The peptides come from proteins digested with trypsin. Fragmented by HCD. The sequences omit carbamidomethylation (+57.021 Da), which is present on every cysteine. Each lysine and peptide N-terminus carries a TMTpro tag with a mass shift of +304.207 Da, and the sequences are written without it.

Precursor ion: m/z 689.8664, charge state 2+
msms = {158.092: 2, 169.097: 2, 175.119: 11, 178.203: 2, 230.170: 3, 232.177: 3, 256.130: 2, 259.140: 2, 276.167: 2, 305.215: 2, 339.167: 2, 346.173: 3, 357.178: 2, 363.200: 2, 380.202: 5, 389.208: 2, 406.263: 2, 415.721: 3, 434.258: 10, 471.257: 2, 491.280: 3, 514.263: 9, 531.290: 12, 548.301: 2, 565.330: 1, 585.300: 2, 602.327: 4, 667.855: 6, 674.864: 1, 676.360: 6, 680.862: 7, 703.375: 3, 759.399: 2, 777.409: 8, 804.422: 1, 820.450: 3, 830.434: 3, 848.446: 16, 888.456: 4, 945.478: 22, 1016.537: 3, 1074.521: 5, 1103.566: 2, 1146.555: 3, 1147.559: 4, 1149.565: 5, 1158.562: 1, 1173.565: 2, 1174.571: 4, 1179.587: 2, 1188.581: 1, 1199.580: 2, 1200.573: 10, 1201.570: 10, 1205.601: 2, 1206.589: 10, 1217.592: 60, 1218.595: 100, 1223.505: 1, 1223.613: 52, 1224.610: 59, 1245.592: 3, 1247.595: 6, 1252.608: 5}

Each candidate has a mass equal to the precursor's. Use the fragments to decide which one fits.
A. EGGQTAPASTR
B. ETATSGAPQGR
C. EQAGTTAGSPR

Candidate A: EGGQTAPASTR. Matching b and y ions: 15 for A, 4 for B and 3 for C.

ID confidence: 99%
Peaks accounted for: y1-NH3 158.09, y1 175.12, int. PAS 256.13, y2-NH3 259.14, y2 276.17, intact tag 305.22, y3-NH3 346.17, int. PAST 357.18, y3 363.20, a1 406.26, b1 434.26, b2 491.28, y5-NH3 514.26, y5 531.29, b3 548.30, y6-NH3 585.30, y6 602.33, b4 676.36, parent-H2O++ 680.86, y7 703.38, b5-H2O 759.40, b5 777.41, a6 820.45, b6-H2O 830.43, b6 848.45, y9 888.46, b8 1016.54, b9 1103.57